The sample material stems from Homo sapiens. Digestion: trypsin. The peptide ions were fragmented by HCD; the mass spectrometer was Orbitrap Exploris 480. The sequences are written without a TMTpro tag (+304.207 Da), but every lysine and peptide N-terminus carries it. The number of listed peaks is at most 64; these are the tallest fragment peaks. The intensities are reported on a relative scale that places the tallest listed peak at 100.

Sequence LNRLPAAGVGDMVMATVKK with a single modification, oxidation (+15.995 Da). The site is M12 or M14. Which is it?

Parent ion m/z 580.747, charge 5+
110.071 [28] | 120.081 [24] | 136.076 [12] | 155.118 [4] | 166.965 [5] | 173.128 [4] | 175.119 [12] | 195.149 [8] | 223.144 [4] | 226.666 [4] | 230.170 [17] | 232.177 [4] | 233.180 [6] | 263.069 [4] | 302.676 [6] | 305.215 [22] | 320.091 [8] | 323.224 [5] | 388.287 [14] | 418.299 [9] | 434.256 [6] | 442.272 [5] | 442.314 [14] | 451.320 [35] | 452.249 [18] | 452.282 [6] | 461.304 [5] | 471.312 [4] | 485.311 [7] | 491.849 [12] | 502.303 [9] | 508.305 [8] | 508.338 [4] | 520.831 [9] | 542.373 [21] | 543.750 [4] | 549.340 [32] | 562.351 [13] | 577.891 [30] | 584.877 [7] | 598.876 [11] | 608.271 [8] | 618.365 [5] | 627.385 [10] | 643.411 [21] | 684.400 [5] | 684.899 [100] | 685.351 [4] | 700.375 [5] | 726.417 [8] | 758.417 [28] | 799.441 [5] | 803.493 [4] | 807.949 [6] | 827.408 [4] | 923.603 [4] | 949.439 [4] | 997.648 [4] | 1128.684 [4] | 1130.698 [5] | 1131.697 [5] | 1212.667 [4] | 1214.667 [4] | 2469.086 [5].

Ion evidence (y6 2+ at 643.411, b12 2+ at 758.417 and b13 2+ at 807.949) fits M12, not M14. The site of modification is M12; the peptide is LNRLPAAGVGDM[+15.9949]VMATVKK.

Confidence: 0.99
Peak identities: 684.899 b11 2+, 451.320 y1, 549.340 b8 2+, 577.891 y5 2+, 758.417 b12 2+, 305.215 tag ion, 542.373 y4 2+, 643.411 y6 2+, 442.314 y2 2+, 491.849 y3 2+, 598.876 b9 2+, 627.385 b10 2+, 418.299 b1, 520.831 b7 2+, 320.091 GDM[+15.9949] internal, 485.311 b6 2+, 807.949 b13 2+, 799.441 b13-NH3 2+, 263.069 DM[+15.9949] internal